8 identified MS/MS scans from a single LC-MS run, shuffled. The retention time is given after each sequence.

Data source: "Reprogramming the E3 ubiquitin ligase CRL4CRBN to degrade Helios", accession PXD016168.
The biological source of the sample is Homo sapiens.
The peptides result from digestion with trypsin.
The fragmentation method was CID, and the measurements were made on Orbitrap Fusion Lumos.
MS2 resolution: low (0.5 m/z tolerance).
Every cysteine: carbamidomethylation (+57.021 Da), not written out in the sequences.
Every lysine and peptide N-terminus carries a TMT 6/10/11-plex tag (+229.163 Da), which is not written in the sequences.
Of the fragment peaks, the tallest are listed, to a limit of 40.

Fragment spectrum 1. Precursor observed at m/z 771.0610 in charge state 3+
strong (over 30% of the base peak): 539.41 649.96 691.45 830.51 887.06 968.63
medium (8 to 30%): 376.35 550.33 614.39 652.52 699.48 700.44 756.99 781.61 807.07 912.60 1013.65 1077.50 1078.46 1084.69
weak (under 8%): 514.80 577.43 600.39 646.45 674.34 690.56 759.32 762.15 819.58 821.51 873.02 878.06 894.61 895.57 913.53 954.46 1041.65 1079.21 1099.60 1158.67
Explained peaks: y1 +K (376.35); y2 +Y (539.41); y3 +L (652.52); y4 +E (781.61); y5 +M (912.60); y6 +T (1013.65); y7 +A (1084.69); b8 2+ (514.80); b9 +A (1099.60); b9 2+ (550.33); b10 2+ +Q (614.39); b11 2+ +A (649.96); b14 2+ +TME (830.51); b15 2+ +L (887.06); b16 2+ +Y (968.63); y5-H2O (894.61); b13-H2O 2+ (756.99); b14-H2O 2+ (821.51); b15-H2O 2+ (878.06)
Sequence: SGHSSVEDAQATMELYK, secure
Recorded at 74.1 min

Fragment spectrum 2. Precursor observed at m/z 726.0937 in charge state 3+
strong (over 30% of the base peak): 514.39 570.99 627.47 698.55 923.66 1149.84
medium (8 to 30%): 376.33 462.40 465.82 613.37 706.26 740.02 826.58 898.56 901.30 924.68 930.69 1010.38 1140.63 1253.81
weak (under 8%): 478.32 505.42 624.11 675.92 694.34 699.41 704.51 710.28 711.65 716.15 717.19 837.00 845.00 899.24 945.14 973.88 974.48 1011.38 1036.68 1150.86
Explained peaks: y6 (698.55); y8 +GA (826.58); y9 +P (923.66); y9 2+ (462.40); y10 +L (1036.68); y11 +L (1149.84); y18 2+ (930.69); b8 2+ (514.39); b9 +L (1140.63); b9 2+ (570.99); b10 +L (1253.81); b10 2+ (627.47); b11 2+ +P (675.92); b12 2+ +G (704.51); b13 2+ +A (740.02); b15 2+ +PI (845.00); b17 2+ +LS (945.14); y12-H2O 2+ (624.11); y6 iso1 (699.41); y9 iso1 (924.68); y11 iso1 (1150.86)
Sequence: SPRPTGSDLLPGAPILSLR, secure
Recorded at 152.6 min

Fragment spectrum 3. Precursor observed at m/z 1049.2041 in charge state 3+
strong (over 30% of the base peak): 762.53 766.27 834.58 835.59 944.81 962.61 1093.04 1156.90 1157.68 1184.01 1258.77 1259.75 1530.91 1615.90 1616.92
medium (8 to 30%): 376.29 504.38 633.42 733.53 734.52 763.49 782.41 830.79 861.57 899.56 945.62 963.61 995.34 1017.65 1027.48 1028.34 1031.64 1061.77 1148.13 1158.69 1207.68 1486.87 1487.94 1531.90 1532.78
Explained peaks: y1 +K (376.29); y2 +Q (504.38); y3 +E (633.42); y4 +E (762.53); y5 +V (861.57); y6 +T (962.61); y7 +V (1061.77); y11 (1530.91); y11 2+ (766.27); y12 2+ +E (830.79); y14 2+ +PM (944.81); y15 2+ +T (995.34); y18 2+ +PPE (1156.90); b4 (733.53); b5 +T (834.58); b9 (1258.77); b11 +PM (1486.87); b12 +E (1615.90); b17 2+ (1093.04); b19-H2O 2+ (1184.01); b4 iso1 (734.52); y4 iso1 (763.49); b5 iso1 (835.59); y6 iso1 (963.61); b9 iso1 (1259.75); b11 iso1 (1487.94); y11 iso1 (1531.90); b12 iso1 (1616.92)
Sequence: LNLYTPPETPMEPDEQVTVEEQK, secure
Recorded at 164.9 min

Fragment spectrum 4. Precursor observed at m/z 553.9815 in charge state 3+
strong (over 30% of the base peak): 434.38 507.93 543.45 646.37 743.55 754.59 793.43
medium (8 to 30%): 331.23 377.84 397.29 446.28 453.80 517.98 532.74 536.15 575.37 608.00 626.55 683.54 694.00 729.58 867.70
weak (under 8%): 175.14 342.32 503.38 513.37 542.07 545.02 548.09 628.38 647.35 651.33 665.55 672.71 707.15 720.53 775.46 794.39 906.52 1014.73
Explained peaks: y1 +R (175.14); y3 +GV (331.23); y4 +D (446.28); y5 +E (575.37); y6 +A (646.37); y7 +M[Oxidation] (793.43); y7 2+ (397.29); y8 +L (906.52); y8 2+ (453.80); y10 2+ +GA (517.98); b3 +LGL (513.37); b4 +L (626.55); b5 +G (683.54); b5 2+ (342.32); b6 +A (754.59); b6 2+ (377.84); b7 +L (867.70); b7 2+ (434.38); b8 +M[Oxidation] (1014.73); b8 2+ (507.93); b9 2+ +A (543.45); b10 2+ +E (608.00); b12 2+ +DG (694.00); b13 2+ +V (743.55); y6-H2O (628.38); y7-H2O (775.46); p-H2O 3+ (548.09); y6 iso1 (647.35); y7 iso1 (794.39)
Sequence: LGLLGALM[Oxidation]AEDGVR, secure
Recorded at 184.2 min

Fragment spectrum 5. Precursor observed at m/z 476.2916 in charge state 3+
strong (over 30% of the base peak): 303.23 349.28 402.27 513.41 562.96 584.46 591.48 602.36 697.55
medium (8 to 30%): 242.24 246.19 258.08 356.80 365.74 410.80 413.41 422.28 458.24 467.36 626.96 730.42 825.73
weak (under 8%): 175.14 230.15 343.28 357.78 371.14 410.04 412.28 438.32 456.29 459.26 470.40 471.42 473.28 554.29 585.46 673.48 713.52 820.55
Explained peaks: y1 +R (175.14); y2 +A (246.19); y3 +G (303.23); y4 +V (402.27); y5 +A (473.28); y6 +E (602.36); y7 +Q (730.42); y7 2+ (365.74); y8 2+ +L (422.28); b1 +L (343.28); b4 +GAL (584.46); b5 +L (697.55); b5 2+ (349.28); b8 2+ +QEA (513.41); b9 2+ +V (562.96); b10 2+ +G (591.48); b11 2+ +A (626.96); y5-NH3 (456.29); y7-H2O 2+ (356.80); b6 2+ or y8-H2O 2+ (413.41); b4 iso1 (585.46)
Sequence: LGALLQEAVGAR, secure
Recorded at 179.3 min

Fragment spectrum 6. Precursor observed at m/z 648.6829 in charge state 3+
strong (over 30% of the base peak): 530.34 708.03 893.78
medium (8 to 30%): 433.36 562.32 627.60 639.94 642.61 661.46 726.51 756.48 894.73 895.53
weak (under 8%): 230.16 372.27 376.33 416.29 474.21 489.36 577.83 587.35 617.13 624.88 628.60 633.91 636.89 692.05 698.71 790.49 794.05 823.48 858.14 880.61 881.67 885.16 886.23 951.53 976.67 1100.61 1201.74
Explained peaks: y1 +K (376.33); y2 +G (433.36); y3 +E (562.32); y4 +V (661.46); y5 +E (790.49); y6 +W (976.67); y8 +PQ (1201.74); y10 2+ +GR (708.03); b3 +GQD (530.34); b4 +G (587.35); b5 2+ +R (372.27); b8 2+ +PQW (577.83); b9 2+ +E (642.61); b10 2+ +V (692.05); y2-NH3 (416.29); b5-NH3 (726.51); b6-NH3 (823.48); b7-NH3 (951.53); b11 2+ or y11-H2O 2+ (756.48)
Sequence: GQDGRPQWEVEGK, secure
Recorded at 42.0 min

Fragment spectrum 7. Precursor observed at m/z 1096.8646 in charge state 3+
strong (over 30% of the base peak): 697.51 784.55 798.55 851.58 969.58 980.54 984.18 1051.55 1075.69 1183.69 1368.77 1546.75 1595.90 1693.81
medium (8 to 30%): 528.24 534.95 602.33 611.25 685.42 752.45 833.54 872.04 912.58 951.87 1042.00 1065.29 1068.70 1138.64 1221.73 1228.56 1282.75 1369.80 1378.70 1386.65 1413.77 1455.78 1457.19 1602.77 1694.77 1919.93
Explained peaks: y4 (697.51); y5 +S (784.55); y7 +GA (912.58); y8 +G (969.58); y9 +V (1068.70); y9 2+ (534.95); y10 +D (1183.69); y11 +V (1282.75); y12 +S (1369.80); y12 2+ (685.42); y14 +PE (1595.90); y14 2+ (798.55); y15 2+ +F (872.04); b4 (752.45); b5 +V (851.58); b6 +E (980.54); b7 +A (1051.55); b8 +S (1138.64); b10 +TF (1386.65); b11 +C (1546.75); b12 +F (1693.81); b14 +PE (1919.93); b24 2+ (1413.77); b25 2+ +S (1457.19); b5-H2O (833.54); b9-H2O (1221.73); b10-H2O (1368.77); y16 2+ or b14-H2O 2+ (951.87); b12 iso1 (1694.77)
Sequence: ETYEVEASTFCFPESVDVGGASPHSK, secure
Recorded at 147.5 min

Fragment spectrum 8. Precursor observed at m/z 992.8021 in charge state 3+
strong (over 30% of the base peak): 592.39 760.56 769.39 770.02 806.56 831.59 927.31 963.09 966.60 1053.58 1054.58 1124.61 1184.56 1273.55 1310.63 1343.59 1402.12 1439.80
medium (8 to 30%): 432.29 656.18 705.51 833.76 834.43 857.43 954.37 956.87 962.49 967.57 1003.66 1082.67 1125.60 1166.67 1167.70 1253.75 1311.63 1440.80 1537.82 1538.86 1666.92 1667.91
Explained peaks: y4 (432.29); y5 +C (592.39); y6 +L (705.51); y7 +T (806.56); y8 +C (966.60); y9 +S (1053.58); y10 +A (1124.61); y11 +W (1310.63); y12 +E (1439.80); b5 (760.56); b6 +A (831.59); b8 +GD (1003.66); b9 +Y (1166.67); b10 +S (1253.75); b13 +GNI (1537.82); b13 2+ (769.39); b15 2+ +EW (927.31); b16 2+ +A (962.49); b21 2+ (1273.55); b24 2+ +SAV (1402.12); y11 2+ or b11 2+ (656.18); y14 2+ or b14 2+ (833.76); y14 or b14 (1666.92); y8 iso1 (967.57); y9 iso1 (1054.58); y10 iso1 (1125.60); b9 iso1 (1167.70); y11 iso1 (1311.63); y12 iso1 (1440.80); b13 iso1 (1538.86)
Sequence: MVQTAAGDYSGNIEWASCTLCSAVR, secure
Recorded at 183.0 min